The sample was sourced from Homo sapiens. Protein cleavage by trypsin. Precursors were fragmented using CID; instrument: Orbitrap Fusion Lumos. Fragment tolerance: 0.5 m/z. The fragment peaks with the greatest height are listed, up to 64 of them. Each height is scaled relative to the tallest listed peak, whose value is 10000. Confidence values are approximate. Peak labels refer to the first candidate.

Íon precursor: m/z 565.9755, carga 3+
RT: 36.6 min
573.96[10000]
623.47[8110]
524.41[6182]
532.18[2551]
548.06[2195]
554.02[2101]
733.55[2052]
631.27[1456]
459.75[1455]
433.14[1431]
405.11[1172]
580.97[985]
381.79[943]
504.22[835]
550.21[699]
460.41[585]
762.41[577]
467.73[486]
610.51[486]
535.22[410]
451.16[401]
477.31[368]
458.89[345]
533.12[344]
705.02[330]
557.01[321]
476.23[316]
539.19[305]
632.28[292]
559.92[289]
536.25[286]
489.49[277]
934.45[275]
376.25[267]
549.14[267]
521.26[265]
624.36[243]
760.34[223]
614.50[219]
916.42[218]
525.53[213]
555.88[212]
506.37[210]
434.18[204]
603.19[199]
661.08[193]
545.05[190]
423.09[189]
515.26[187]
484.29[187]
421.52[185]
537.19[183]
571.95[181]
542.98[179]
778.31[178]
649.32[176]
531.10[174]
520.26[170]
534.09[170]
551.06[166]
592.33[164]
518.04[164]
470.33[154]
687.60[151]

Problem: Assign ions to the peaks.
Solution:
376.25,y1 +K[+229.1629]
477.31,y2 +T
762.41,y5 +PST
381.79,y5 2+
459.75,y6 2+ +R
524.41,y7 2+ +E
573.96,y8 2+ +V
623.47,y9 2+ +V
705.02,y10 2+ +Y
733.55,y11 2+ +G
451.16,b4
550.21,b5 +V
934.45,b8 +VER
467.73,b8 2+
610.51,b11 2+ +PST
433.14,b4-H2O
532.18,b5-H2O
631.27,b6-H2O
434.18,b4-H2O isotope
533.12,b5-H2O isotope
551.06,b5 isotope
632.28,b6-H2O isotope

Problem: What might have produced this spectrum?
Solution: ETGYVVERPSTTK[+229.1629]
Posterior probability: 0.99

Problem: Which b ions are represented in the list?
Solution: b4, b5, b8 and b11.

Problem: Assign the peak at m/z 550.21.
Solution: The peak at m/z 550.21 is assigned to b5, which represents the first 5 residues (ETGYV), charge 1+.

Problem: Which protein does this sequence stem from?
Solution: Bcl-2-associated transcription factor 1 (BCLAF1, Q9NYF8), residues 463 to 475.